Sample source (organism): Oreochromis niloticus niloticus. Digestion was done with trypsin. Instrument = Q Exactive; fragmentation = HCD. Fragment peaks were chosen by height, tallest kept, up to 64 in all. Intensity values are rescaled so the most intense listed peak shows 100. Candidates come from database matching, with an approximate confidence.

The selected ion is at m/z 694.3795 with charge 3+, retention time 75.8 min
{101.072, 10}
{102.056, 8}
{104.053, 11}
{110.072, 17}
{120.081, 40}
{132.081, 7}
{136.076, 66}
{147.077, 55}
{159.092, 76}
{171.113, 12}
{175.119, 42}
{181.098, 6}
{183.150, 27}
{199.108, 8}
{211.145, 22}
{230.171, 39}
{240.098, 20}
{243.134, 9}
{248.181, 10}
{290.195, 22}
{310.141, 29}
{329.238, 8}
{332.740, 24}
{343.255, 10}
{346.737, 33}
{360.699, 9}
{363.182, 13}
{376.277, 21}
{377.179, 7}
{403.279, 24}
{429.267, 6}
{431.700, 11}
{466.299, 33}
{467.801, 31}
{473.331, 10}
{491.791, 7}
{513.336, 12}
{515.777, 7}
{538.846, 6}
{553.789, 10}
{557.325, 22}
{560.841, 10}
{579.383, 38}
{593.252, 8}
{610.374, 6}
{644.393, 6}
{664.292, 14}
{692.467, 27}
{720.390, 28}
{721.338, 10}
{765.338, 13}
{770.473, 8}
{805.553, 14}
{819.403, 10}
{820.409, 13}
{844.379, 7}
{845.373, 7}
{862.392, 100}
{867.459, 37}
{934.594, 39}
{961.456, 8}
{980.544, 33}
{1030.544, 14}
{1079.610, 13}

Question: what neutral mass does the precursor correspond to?
2080.117 Da, the result of (m/z minus 1.00728) times 3.

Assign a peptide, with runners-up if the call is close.
(+229.16)-VHLILEWVPTASESDR
Reliability: 99%
Next best: none close

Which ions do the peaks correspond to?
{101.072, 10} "?"
{102.056, 8} "Imm-E"
{104.053, 11} "?"
{110.072, 17} "Imm-H"
{120.081, 40} "?"
{132.081, 7} "?"
{136.076, 66} "?"
{147.077, 55} "?"
{159.092, 76} "Imm-W"
{171.113, 12} "PT-CO internal"
{175.119, 42} "y1+"
{181.098, 6} "PT-H2O internal"
{183.150, 27} "?"
{199.108, 8} "PT internal"
{211.145, 22} "?"
{230.171, 39} "whole tag"
{240.098, 20} "?"
{243.134, 9} "LE internal"
{248.181, 10} "?"
{290.195, 22} "b3++"
{310.141, 29} "?"
{329.238, 8} "b1+"
{332.740, 24} "?"
{343.255, 10} "?"
{346.737, 33} "b4++"
{360.699, 9} "?"
{363.182, 13} "?"
{376.277, 21} "?"
{377.179, 7} "y3+"
{403.279, 24} "b5++"
{429.267, 6} "?"
{431.700, 11} "y8++"
{466.299, 33} "b2+"
{467.801, 31} "b6++"
{473.331, 10} "?"
{491.791, 7} "?"
{513.336, 12} "?"
{515.777, 7} "?"
{538.846, 6} "?"
{553.789, 10} "?"
{557.325, 22} "?"
{560.841, 10} "b7++"
{579.383, 38} "b3+"
{593.252, 8} "y5+"
{610.374, 6} "b8++"
{644.393, 6} "?"
{664.292, 14} "y6+"
{692.467, 27} "b4+"
{720.390, 28} "?"
{721.338, 10} "?"
{765.338, 13} "y7+"
{770.473, 8} "?"
{805.553, 14} "b5+"
{819.403, 10} "?"
{820.409, 13} "?"
{844.379, 7} "y8-H2O+"
{845.373, 7} "y8-NH3+"
{862.392, 100} "y8+"
{867.459, 37} "?"
{934.594, 39} "b6+"
{961.456, 8} "y9+"
{980.544, 33} "?"
{1030.544, 14} "?"
{1079.610, 13} "?"

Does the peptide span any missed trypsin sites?
No missed cleavages.